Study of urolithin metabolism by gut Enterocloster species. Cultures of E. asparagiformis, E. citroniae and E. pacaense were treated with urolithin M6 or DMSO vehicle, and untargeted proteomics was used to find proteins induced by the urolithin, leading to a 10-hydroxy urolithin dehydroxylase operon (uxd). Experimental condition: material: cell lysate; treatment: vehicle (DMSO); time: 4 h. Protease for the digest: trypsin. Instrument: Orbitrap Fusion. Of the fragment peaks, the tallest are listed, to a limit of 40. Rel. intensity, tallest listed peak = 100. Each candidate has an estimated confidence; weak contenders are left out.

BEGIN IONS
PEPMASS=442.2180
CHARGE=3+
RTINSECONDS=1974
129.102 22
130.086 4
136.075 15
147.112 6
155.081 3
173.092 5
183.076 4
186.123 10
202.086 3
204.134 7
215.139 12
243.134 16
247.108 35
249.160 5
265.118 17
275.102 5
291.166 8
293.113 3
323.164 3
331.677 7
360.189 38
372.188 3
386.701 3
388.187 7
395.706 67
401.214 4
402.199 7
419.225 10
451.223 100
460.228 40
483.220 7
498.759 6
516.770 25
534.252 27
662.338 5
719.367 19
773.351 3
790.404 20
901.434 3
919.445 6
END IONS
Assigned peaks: 129.102 -> y(1)-H2O, 130.086 -> y(1)-NH3, 136.075 -> imm Y, 147.112 -> y(1), 186.123 -> y(2)-H2O, 204.134 -> y(2), 215.139 -> internal-IE-CO, 243.134 -> internal-IE, 265.118 -> a(2), 275.102 -> b(2)-H2O, 291.166 -> y(3), 293.113 -> b(2), 323.164 -> y(6)-NH3++, 331.677 -> y(6)++, 360.189 -> y(7)++, 372.188 -> internal-KDQ, 386.701 -> y(8)-H2O++, 388.187 -> b(3)-H2O, 395.706 -> y(8)++, 401.214 -> y(4)-H2O, 402.199 -> y(4)-NH3, 419.225 -> y(4), 451.223 -> y(9)-H2O++, 460.228 -> y(9)++, 516.770 -> y(10)++, 534.252 -> y(5), 719.367 -> y(7), 790.404 -> y(8), 901.434 -> y(9)-H2O, 919.445 -> y(9)
Possible sequences:
#1 EYIEAGKDQSGK, 99%
Modified residues: none
Calculated mass: 1323.6307 Da
Share of listed intensity explained: 87%
Protein match: Class II fructose-1,6-bisphosphate aldolase (fba, A0ABV1D1U6)
Location: 244-255
Measured neutral mass: 1323.632 Da
Residues whose order the peaks leave open: E1-Y2